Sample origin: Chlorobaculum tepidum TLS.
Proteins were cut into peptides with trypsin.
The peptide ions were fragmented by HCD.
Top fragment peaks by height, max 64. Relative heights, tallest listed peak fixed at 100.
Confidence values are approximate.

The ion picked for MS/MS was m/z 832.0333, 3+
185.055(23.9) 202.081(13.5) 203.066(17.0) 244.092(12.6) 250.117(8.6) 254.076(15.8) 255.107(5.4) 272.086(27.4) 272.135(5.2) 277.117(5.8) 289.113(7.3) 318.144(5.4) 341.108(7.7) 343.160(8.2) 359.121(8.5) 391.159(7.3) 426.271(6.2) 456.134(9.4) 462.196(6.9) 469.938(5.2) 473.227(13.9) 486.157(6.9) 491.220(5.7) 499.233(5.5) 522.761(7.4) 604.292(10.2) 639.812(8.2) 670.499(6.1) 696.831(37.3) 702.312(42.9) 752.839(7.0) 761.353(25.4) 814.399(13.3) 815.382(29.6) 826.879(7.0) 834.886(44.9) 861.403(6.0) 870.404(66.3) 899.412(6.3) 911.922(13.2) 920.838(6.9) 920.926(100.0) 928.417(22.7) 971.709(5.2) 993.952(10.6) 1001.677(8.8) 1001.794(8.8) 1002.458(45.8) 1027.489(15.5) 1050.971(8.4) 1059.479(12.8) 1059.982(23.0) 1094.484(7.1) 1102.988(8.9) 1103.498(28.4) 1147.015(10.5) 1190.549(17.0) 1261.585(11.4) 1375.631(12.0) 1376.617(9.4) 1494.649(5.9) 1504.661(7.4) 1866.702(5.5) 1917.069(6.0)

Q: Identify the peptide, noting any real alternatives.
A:
1. DSSSNYTAFENAYVSRPNGSGDR - very strong

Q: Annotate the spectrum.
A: 920.926 y17++, 870.404 y16++, 834.886 y15++, 702.312 y7+, 696.831 y13++, 272.086 b3-H2O+, 761.353 y14++, 185.055 b2-H2O+, 1059.982 y19++ 13C, 928.417 y9-NH3+, 203.066 b2+, 1190.549 y11-NH3+, 1027.489 y10-NH3+, 473.227 y9++, 202.081 internal-SN, 911.922 y17-H2O++, 1059.479 y19++, 244.092 internal-EN, 1375.631 y13-NH3+, 1261.585 y12-NH3+, 993.952 y18-NH3++, 604.292 y11++, 359.121 b4-H2O+, 1050.971 y19-NH3++, 639.812 y12++, 522.761 y10++, 1504.661 y14-NH3+, 289.113 internal-SSN, 391.159 internal-FEN, 752.839 y14-NH3++, 462.196 internal-AFEN, 861.403 y16-H2O++, 277.117 internal-FE, 491.220 y5+, 272.135 y2-H2O+

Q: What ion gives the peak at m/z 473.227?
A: m/z 473.227 represents y9++, namely the last 9 residues (SRPNGSGDR), charge 2+.